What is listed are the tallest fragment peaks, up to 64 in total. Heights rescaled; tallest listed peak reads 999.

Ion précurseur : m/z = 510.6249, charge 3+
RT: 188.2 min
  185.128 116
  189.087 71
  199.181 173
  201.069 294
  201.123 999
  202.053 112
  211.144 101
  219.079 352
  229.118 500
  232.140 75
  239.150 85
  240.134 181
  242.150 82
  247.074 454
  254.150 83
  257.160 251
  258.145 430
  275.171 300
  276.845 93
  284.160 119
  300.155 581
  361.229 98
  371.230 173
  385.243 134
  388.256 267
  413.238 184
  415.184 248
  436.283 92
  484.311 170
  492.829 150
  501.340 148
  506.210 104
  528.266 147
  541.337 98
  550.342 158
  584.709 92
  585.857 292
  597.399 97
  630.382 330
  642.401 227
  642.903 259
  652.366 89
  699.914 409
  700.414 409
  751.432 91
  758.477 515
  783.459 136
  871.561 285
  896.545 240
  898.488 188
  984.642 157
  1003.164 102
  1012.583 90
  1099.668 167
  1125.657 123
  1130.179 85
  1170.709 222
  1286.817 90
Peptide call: MDIADLLKEIIQK
P(correct): 99%
Modifications: none | Elemental formula: C68H120N16O21S | Theoretical neutral mass: 1528.8535 Da | Backbone bonds with an ion: 11 of 12 | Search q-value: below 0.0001 | Organism: Chlorobaculum tepidum | Residues the ladder does not order: Q12-K13
Fragment annotation: 185.128 [internal IA] | 201.123 [internal DI-CO] | 219.079 [a2] | 229.118 [internal DI] | 242.150 [internal IQ] | 247.074 [b2] | 257.160 [y2-H2O] | 258.145 [y2-NH3] | 275.171 [y2] | 300.155 [internal DIA] | 371.230 [y3-NH3] | 388.256 [y3] | 413.238 [internal IADL] | 415.184 [internal DIAD] | 436.283 [y7++] | 484.311 [y4-NH3] | 492.829 [y8++] | 501.340 [y4] | 541.337 [y9-H2O++] | 550.342 [y9++] | 585.857 [y10++] | 630.382 [y5] | 642.401 [y11++] | 642.903 [y11++ M+1] | 699.914 [y12++] | 700.414 [y12++ M+1] | 758.477 [y6] | 871.561 [y7] | 984.642 [y8] | 1099.668 [y9] | 1170.709 [y10]

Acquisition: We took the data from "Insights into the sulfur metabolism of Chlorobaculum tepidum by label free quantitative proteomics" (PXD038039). Organism of origin: Chlorobaculum tepidum TLS. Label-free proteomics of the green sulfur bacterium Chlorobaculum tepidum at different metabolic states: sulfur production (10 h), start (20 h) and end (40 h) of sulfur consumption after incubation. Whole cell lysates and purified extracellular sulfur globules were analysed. Proteolysis was carried out with trypsin. Fragment ions were generated by HCD.